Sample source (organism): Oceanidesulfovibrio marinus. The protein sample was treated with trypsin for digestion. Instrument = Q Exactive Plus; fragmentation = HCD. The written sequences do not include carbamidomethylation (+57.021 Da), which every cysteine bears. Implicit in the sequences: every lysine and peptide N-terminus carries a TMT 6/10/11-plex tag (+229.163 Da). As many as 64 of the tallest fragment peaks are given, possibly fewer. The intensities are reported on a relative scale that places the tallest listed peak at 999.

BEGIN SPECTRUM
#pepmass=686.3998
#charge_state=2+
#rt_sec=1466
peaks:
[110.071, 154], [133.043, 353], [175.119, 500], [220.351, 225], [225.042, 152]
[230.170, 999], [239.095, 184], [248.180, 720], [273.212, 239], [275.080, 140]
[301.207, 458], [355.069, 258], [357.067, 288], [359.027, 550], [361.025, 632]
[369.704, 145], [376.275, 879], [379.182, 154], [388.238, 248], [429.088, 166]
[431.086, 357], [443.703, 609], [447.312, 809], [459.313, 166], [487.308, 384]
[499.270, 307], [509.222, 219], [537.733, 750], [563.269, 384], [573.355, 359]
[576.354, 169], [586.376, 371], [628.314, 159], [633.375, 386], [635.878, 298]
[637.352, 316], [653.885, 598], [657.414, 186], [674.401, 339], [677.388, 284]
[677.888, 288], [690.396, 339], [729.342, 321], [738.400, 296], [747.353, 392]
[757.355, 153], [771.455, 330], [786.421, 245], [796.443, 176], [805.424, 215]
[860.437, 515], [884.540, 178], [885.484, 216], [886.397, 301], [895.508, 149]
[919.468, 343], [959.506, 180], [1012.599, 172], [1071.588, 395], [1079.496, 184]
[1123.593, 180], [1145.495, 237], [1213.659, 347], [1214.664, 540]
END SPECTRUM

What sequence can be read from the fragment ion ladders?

The precursor ion at m/z 686.3998 carries charge 2+, so its neutral mass is 1370.785 Da.

y ions: C-terminus first, starting mass water plus a proton (19.018):
y1 175.119: +156.101 = R
y ion 786.421: +611.302 = residues left unassigned
y ion 885.484: +99.063 = V
y ion 1071.588: +186.104 = a gap that may be S + V (this step gives no order)
From the last y ion to the whole peptide (MH+): 300.20 = A with the terminal +229.16

b-ion series, N-terminus onward, starting at 1.007 (a proton):
b1 301.207: +300.200 = A with the terminal +229.16
b2 388.238: +87.031 = S
b3 487.308: +99.070 = V
b4 586.376: +99.068 = V
b5 657.414: +71.038 = A
b6 771.455: +114.041 = N
b7 884.540: +113.085 = L/I
b8 1012.599: +128.059 = Q
Remaining mass between the last b ion and MH+ - H2O: 341.18 = residues left unassigned

b 1012.599 plus y 175.119 differs from the neutral mass plus two protons by 185.08 = a gap that may be A + N, or G + Q (this step gives no order)

Combined: ASVVANLQ[185.08 Da]R. These steps give only the mass of each gap. Leu and Ile weigh the same, so both are written L.

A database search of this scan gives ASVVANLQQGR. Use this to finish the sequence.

The gap of 185.08 is QG, calculated 185.080.
Whole peptide: calculated 1370.783 Da, measured 1370.785.

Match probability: 99%
Annotation:
| m/z | ion |
|---|---|
| 175.119 | y1 |
| 230.170 | whole tag |
| 273.212 | a1 |
| 301.207 | b1 |
| 388.238 | b2 |
| 459.313 | a3 |
| 487.308 | b3 |
| 586.376 | b4 |
| 657.414 | b5 |
| 677.388 | precursor-H2O++ |
| 677.888 | precursor-NH3++ |
| 771.455 | b6 |
| 786.421 | y7 |
| 884.540 | b7 |
| 885.484 | y8 |
| 1012.599 | b8 |
| 1071.588 | y10 |